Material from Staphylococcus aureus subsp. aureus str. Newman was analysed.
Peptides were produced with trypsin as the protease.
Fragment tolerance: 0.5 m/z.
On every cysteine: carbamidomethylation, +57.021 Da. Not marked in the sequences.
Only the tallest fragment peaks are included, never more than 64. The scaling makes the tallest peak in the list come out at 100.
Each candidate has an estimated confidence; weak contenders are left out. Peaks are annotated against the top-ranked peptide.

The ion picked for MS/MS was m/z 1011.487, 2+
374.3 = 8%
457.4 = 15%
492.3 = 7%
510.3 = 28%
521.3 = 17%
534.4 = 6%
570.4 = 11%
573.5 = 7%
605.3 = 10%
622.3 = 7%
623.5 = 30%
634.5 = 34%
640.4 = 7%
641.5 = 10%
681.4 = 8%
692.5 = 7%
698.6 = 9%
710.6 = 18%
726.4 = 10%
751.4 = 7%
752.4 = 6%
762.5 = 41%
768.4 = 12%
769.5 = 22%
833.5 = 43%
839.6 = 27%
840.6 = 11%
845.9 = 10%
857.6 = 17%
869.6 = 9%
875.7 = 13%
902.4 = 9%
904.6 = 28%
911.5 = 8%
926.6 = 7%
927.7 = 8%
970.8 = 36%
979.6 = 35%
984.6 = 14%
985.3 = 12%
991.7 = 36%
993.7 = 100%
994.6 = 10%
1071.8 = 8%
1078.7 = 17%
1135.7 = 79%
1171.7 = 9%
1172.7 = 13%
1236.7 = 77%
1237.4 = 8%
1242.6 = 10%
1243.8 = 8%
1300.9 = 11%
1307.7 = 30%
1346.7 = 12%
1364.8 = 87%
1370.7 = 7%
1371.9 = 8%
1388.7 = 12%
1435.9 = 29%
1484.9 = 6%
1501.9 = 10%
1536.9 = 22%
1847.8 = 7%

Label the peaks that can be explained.
- y3 +AQR, 374.3
- y4 +M(+15.99), 521.3
- y5 +I, 634.5
- y6 +Q, 762.5
- y7 +A, 833.5
- y8 +A, 904.6
- y9 +S, 991.7
- y10 +S, 1078.7
- y11 +G, 1135.7
- y12 +T, 1236.7
- y13 +A, 1307.7
- y14 +G, 1364.8
- y15 +A, 1435.9
- y16 +T, 1536.9
- y19++ +NGN, 911.5
- b16, 1388.7
- b17 +I, 1501.9
- b20 +M(+15.99)AQ, 1847.8
- y14-H2O, 1346.7
- b6-NH3, 570.4
- b7-H2O, 640.4
- b7-NH3, 641.5
- b8-NH3, 698.6
- b9-H2O, 768.4
- b9-NH3, 769.5
- b10-H2O, 869.6
- b11-H2O, 926.6
- b11-NH3, 927.7
- b14-H2O, 1171.7
- b16-H2O, 1370.7
- b16-NH3, 1371.9
- b17-NH3, 1484.9

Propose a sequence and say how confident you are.
LSNGNTAGATGSSAAQIM(+15.99)AQR (almost certain, 99%)

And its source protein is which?
Probable transglycosylase IsaA (isaA, A6QK59), residues 148 to 168.

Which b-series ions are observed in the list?
b16, b17 and b20.